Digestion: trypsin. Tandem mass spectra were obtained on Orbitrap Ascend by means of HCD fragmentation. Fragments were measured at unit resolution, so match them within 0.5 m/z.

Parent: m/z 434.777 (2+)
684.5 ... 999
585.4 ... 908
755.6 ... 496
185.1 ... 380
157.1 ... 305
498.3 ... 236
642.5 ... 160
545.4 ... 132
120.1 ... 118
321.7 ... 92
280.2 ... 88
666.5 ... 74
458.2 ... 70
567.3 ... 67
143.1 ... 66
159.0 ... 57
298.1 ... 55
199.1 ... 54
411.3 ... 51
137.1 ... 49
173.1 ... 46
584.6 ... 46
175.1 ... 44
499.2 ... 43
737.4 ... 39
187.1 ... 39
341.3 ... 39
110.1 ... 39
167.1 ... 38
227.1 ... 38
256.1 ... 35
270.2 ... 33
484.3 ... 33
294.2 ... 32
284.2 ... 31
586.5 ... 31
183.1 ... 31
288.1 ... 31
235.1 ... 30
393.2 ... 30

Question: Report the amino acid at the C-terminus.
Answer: It is arginine (R).

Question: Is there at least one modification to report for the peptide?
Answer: Yes, as follows: a heavy SILAC label on R8.

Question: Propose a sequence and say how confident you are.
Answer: LAVSSLLR(+10), 99%

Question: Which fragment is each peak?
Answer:
157.1 a2
185.1 y1 or b2
256.1 a3
280.2 y2-H2O
284.2 b3
298.1 y2
393.2 y3-H2O
411.3 y3
458.2 b5
498.3 y4
499.2 y4 M+1
567.3 y5-H2O
585.4 y5
586.5 y5 M+1
684.5 y6
737.4 y7-H2O
755.6 y7

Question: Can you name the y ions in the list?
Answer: y2, y3, y4, y5, y6 and y7.

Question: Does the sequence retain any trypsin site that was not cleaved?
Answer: No.

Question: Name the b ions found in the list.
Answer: b3 and b5.